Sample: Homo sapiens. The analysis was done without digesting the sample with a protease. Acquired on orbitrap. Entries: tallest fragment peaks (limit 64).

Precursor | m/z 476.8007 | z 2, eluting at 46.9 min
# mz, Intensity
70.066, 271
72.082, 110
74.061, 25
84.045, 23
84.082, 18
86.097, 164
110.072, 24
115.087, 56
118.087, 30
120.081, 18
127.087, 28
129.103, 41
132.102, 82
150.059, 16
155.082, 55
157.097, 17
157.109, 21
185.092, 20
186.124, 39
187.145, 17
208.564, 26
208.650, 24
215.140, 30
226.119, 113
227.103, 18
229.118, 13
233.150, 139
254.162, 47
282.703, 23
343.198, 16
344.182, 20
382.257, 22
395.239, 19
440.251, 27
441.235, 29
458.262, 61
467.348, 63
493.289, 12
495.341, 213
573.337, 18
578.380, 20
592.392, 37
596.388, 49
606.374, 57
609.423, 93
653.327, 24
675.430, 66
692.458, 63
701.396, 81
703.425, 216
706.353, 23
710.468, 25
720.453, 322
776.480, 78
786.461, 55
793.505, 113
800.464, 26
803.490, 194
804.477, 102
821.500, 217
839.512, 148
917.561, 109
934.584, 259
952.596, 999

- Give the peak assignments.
  y1 = 132.10 | y2 = 233.15 | y4 = 458.26 | b2 = 254.16 | b3 = 382.26 | b4 = 495.34 | b5 = 592.39 | b6 = 720.45 | b7 = 821.50 | y2-H2O = 215.14 | y3-H2O = 343.20 | y3-NH3 = 344.18 | y4-H2O = 440.25 | y4-NH3 = 441.24 | b6-NH3 = 703.43 | b7-H2O = 803.49 | b7-NH3 = 804.48 | a4 = 467.35 | a6 = 692.46 | a7 = 793.51 | prec = 952.60 | internal PQ = 226.12 | P immonium = 70.07 | T immonium = 74.06 | Q-NH3 immonium = 84.05 | K-NH3 immonium = 84.08 | L/I immonium = 86.10

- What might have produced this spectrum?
  RPKLPQTL, 99%

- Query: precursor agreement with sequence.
  By calculation the m/z is 476.8006, which means an error of +0.3 ppm.

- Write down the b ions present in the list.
  b2, b3, b4, b5, b6 and b7.